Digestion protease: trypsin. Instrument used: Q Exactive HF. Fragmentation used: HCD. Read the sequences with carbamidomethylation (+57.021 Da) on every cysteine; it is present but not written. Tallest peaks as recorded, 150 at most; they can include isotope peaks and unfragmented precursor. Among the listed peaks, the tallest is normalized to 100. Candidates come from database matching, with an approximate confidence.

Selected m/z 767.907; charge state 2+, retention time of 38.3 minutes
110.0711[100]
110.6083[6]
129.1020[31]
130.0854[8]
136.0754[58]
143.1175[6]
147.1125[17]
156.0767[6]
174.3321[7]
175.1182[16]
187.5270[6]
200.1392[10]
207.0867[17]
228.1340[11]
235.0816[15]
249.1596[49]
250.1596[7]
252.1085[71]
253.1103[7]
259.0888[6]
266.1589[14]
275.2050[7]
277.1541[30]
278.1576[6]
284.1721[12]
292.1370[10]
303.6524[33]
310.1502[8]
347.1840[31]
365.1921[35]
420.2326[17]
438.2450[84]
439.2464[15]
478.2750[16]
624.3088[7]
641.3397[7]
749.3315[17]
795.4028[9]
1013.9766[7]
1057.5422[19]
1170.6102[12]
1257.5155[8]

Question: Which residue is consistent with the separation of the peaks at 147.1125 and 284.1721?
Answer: They sit 137.0596 apart, and that matches histidine (H) (residue mass 137.0589).

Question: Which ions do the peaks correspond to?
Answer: 147.1125 y1, 284.1721 y2, 438.2450 y4, 795.4028 y8, 1057.5422 y10, 252.1085 b2, 365.1921 b3, 478.2750 b4, 641.3397 b5, 129.1020 y1-H2O, 130.0854 y1-NH3, 266.1589 y2-H2O, 420.2326 y4-H2O, 235.0816 b2-NH3, 347.1840 b3-H2O, 624.3088 b5-NH3, 200.1392 internal-NI-CO, 228.1340 internal-NI, 249.1596 internal-IY-CO, 277.1541 internal-IY, 292.1370 internal-PGH, 110.0711 H immonium, 136.0754 Y immonium, 253.1103 b2 isotope, 278.1576 internal-IY isotope, 439.2464 y4 isotope

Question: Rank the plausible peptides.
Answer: HNIIYVNGSVPGHK
Est. probability: 99%

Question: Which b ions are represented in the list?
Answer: b2, b3, b4 and b5.

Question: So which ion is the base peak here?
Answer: The peak at m/z 110.0711 is H immonium: the immonium ion of histidine.

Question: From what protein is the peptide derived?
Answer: Large ribosomal subunit protein uL3m (MRPL3, P09001, Homo sapiens), residues 280 to 293.